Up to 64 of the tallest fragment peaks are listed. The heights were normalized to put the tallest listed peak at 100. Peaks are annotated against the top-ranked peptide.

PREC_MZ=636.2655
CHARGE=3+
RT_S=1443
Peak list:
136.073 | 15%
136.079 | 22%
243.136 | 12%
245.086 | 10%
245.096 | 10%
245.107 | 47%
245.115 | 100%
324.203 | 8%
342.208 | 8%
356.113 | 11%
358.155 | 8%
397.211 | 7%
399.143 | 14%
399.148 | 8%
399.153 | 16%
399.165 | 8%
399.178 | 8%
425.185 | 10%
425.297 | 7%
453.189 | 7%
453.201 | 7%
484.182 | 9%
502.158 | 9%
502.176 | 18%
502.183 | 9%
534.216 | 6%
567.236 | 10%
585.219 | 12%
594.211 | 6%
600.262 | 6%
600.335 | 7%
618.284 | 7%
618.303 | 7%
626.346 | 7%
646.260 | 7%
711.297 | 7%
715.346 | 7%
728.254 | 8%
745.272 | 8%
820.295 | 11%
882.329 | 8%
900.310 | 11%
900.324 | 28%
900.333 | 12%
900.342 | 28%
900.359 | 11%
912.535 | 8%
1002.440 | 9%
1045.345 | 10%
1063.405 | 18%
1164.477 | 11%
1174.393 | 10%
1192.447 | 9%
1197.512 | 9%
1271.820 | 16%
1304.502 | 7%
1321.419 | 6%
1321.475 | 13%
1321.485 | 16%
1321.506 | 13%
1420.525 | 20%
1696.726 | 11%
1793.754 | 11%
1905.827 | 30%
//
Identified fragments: y(2) = 245.115, y(6) = 715.346, b(4) = 502.176, b(8) = 900.324, b(9) = 1063.405, b(10) = 1192.447, b(11) = 1321.475, b(12) = 1420.525, b(3)-NH3 = 356.113, int PEGD = 399.153, immonium Y = 136.073
Candidates:
#1 QEDEPEGDYEEVLEPE 90%
PTMs: none | Formula: C80H115N17O37 | Matched intensity: 31% | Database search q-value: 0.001 | Organism: Homo sapiens | Neutral mass: 1905.775 Da | Stretches of unproven order: Q1-E4, P5-D8, L13-E14, P15-E16

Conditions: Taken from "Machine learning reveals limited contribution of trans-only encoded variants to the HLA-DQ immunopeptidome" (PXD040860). Sampled organism(s): Homo sapiens. Recorded for this sample: run type: fraction series; strain: IHW09023; material: HLA-homozygous B lymphoblastoid cells; medium: RPMI with 15% fetal bovine serum and sodium pyruvate; extract: HLA-DQ-bound peptides (SPVL3 antibody affinity eluate); fraction: RP-HPLC fraction 21. The samples were not digested with a protease. Analysis was carried out on TripleTOF 5600.